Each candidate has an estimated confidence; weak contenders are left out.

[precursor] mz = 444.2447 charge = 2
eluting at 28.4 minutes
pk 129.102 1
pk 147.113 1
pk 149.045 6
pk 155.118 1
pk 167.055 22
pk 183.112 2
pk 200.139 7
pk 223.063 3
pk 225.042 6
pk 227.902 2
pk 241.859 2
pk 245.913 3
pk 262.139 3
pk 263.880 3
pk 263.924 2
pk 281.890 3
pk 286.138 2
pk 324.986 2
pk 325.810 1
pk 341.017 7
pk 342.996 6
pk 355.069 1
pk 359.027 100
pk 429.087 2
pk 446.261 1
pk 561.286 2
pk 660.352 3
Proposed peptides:
  NIVDAIDK - 0.90
Mods: none
Molecular formula: C38H66N10O14
Error: -1.3 ppm
Bonds covered: 5 of 7
Measured neutral mass: 886.475 Da
Explained peaks:
pk 129.102 1 <y1-H2O>
pk 147.113 1 <y1>
pk 149.045 6 <?>
pk 155.118 1 <?>
pk 167.055 22 <?>
pk 183.112 2 <?>
pk 200.139 7 <a2>
pk 223.063 3 <?>
pk 225.042 6 <?>
pk 227.902 2 <?>
pk 241.859 2 <?>
pk 245.913 3 <?>
pk 262.139 3 <y2>
pk 263.880 3 <?>
pk 263.924 2 <?>
pk 281.890 3 <?>
pk 286.138 2 <?>
pk 324.986 2 <?>
pk 325.810 1 <?>
pk 341.017 7 <?>
pk 342.996 6 <?>
pk 355.069 1 <?>
pk 359.027 100 <?>
pk 429.087 2 <?>
pk 446.261 1 <y4>
pk 561.286 2 <y5>
pk 660.352 3 <y6>

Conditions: The proteins were cleaved with trypsin. How were the spectra acquired? On Q Exactive, using HCD.